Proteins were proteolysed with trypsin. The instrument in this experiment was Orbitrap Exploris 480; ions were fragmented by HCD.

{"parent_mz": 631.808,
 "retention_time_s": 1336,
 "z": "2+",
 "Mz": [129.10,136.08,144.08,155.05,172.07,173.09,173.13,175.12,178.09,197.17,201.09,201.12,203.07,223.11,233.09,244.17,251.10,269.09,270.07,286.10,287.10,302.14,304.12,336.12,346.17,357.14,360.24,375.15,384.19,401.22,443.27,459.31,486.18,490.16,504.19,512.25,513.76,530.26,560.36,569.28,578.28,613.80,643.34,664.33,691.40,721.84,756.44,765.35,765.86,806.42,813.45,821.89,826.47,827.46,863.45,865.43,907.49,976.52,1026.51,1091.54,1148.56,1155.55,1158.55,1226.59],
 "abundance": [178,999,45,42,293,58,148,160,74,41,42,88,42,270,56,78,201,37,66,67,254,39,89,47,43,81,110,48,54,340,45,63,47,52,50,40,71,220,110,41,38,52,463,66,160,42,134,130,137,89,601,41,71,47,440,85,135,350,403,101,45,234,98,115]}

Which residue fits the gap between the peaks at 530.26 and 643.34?
For a gap of 113.08, the match is leucine or isoleucine (L/I), with residue mass 113.08.

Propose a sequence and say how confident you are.
NGDYGLLEPER - very strong, 99%

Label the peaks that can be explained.
imm Y: 136.08
y7: 813.45
y5: 643.34
y8: 976.52
y3: 401.22
b2: 172.07
b3: 287.10
y4: 530.26
y1: 175.12
y9: 1091.54
b3-NH3: 270.07
y3-NH3: 384.19
b5-NH3: 490.16
internal-GDY: 336.12
y10: 1148.56
a2: 144.08
b2-NH3: 155.05
y4-H2O: 512.25
b3-H2O: 269.09
Probably co-isolated: YSISDTAEYGDMTVGKR, charge 3, m/z 631.63; its peaks: b2 251.10, y3 360.24, y4 459.31, y5 560.36, y6 691.40, y7 806.42, y8 863.45, y9 1026.51, y10 1155.55, y11 1226.59